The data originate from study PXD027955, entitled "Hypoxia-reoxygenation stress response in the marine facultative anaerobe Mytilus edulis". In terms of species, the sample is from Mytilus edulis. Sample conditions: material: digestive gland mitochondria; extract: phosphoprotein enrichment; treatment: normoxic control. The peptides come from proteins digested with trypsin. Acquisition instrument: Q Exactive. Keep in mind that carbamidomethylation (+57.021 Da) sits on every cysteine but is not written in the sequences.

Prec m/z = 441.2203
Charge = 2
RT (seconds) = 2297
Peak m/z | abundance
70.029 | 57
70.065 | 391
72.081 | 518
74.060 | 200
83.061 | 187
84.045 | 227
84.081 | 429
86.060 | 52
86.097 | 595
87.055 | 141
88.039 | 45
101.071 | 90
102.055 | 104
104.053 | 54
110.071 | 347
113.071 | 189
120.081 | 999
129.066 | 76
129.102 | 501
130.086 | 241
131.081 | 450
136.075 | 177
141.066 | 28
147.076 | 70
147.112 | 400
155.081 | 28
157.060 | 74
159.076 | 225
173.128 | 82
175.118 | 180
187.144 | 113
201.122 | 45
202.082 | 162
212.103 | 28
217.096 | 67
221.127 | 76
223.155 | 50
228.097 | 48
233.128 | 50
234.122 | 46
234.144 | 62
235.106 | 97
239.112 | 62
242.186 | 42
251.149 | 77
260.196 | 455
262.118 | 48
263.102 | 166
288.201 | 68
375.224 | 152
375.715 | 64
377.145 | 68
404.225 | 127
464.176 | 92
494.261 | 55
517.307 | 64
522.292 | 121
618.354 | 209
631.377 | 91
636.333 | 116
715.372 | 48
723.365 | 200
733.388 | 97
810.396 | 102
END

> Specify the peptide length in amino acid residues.
8 residues in total.

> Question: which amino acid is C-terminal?
That is lysine (K).

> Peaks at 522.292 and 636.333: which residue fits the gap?
Delta = 114.041; match: asparagine (N) (residue mass 114.043).

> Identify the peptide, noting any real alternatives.
ASSNFDLK (prob. 99%)

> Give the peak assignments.
imm. F	120.081
imm. L/I	86.097
y1-H2O	129.102
y2	260.196
a2	131.081
imm. K-NH3	84.081
y1	147.112
y1-NH3	130.086
b2	159.076
y6	723.365
y3	375.224
imm. N	87.055
y4	522.292
y5	636.333
y7	810.396
int SNFD	464.176
int NFD	377.145
b3-H2O	228.097
imm. D	88.039
y2-H2O	242.186
b2-H2O	141.066

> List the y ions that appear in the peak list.
y1, y2, y3, y4, y5, y6 and y7.